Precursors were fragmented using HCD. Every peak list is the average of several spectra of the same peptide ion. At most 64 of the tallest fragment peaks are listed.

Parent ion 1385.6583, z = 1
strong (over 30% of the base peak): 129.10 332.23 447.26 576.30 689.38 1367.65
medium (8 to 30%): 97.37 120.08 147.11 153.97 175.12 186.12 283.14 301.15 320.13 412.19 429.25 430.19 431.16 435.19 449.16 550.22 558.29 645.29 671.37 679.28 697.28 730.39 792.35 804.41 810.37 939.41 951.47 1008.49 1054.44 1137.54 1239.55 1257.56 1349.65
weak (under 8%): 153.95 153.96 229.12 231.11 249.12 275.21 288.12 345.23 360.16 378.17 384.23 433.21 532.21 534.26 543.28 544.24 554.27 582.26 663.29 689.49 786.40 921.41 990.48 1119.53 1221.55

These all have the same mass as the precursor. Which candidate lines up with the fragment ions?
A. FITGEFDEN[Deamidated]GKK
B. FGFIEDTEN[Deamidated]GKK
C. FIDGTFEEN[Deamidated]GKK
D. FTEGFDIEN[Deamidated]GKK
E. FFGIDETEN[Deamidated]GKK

The answer is D. The counts of b and y ions that match are 9 for A, 11 for B, 11 for C, 19 for D and 10 for E.

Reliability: confident
Peak labels: 120.08 -> immonium F, 129.10 -> y1-H2O+, 147.11 -> y1+, 186.12 -> GK internal, 229.12 -> DI internal, 249.12 -> b2+, 275.21 -> y2+, 288.12 -> TEG internal, 301.15 -> N[Deamidated]GK internal, 320.13 -> GFD internal, 332.23 -> y3+, 378.17 -> b3+, 429.25 -> y4-H2O+, 430.19 -> EN[Deamidated]GK internal, 433.21 -> GFDI internal, 435.19 -> b4+, 447.26 -> y4+, 449.16 -> EGFD internal, 554.27 -> a5+, 576.30 -> y5+, 582.26 -> b5+, 671.37 -> y6-H2O+, 679.28 -> b6-H2O+, 689.38 -> y6+, 697.28 -> b6+, 786.40 -> y7-H2O+, 792.35 -> b7-H2O+, 804.41 -> y7+, 810.37 -> b7+, 921.41 -> b8-H2O+, 939.41 -> b8+, 951.47 -> y8+, 990.48 -> y9-H2O+, 1008.49 -> y9+, 1054.44 -> b9+, 1119.53 -> y10-H2O+, 1137.54 -> y10+, 1221.55 -> b11-H2O+, 1239.55 -> b11+, 1367.65 -> precursor-H2O+